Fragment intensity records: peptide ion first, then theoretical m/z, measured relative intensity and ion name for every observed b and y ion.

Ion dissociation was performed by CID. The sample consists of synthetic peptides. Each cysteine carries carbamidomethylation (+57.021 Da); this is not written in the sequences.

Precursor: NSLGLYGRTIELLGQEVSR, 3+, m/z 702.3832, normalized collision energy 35
- 262.151 <60> y2+
- 315.166 <20> b3+
- 361.219 <50> y3+
- 394.717 <20> y7++
- 451.259 <20> y8++
- 485.272 <20> b5+
- 490.262 <70> y4+
- 515.780 <20> y9++
- 538.298 <40> b10++
- 572.322 <20> y10++
- 602.820 <310> b11++
- 618.321 <130> y5+
- 648.335 <40> b6+
- 659.362 <690> b12++
- 675.342 <1000> y6+
- 715.904 <380> b13++
- 729.407 <90> y13++
- 744.414 <190> b14++
- 788.426 <120> y7+
- 808.444 <110> b15++
- 810.939 <120> y14++
- 861.458 <20> b8+
- 867.481 <30> y15++
- 872.965 <200> b16++
- 895.992 <240> y16++
- 901.510 <40> y8+
- 922.499 <430> b17++
- 952.534 <90> y17++
- 962.505 <20> b9+
- 966.015 <200> b18++
- 1030.553 <80> y9+
- 1075.589 <30> b10+
- 1204.632 <40> b11+
- 1317.716 <30> b12+
- 1430.800 <10> b13+

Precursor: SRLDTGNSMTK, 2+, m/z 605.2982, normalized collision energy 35
- 244.140 <80> b2+
- 248.160 <320> y2+
- 357.224 <80> b3+
- 379.201 <160> y3+
- 416.201 <120> b8++
- 466.233 <120> y4+
- 472.251 <1000> b4+
- 481.722 <40> b9++
- 483.732 <40> y9++
- 532.245 <400> b10++
- 561.782 <120> y10++
- 573.299 <840> b5+
- 580.276 <80> y5+
- 630.321 <80> b6+
- 637.297 <80> y6+
- 738.345 <840> y7+
- 744.363 <240> b7+
- 831.396 <320> b8+
- 853.372 <160> y8+
- 962.436 <680> b9+
- 966.456 <200> y9+
- 1063.484 <560> b10+

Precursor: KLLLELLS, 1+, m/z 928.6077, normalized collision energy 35
- 355.270 <20> b3+
- 468.354 <70> b4+
- 597.397 <140> b5+
- 710.481 <430> b6+
- 800.513 <10> y7+
- 823.565 <1000> b7+

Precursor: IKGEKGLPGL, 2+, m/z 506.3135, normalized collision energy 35
- 242.186 <130> b2+
- 286.176 <500> y3+
- 399.260 <10> y4+
- 412.255 <80> b8++
- 428.250 <30> b4+
- 440.766 <90> b9++
- 449.771 <590> y9++
- 456.282 <20> y5+
- 556.345 <60> b5+
- 584.377 <40> y6+
- 613.367 <30> b6+
- 713.419 <20> y7+
- 726.451 <590> b7+
- 770.441 <1000> y8+
- 880.525 <20> b9+
- 898.536 <30> y9+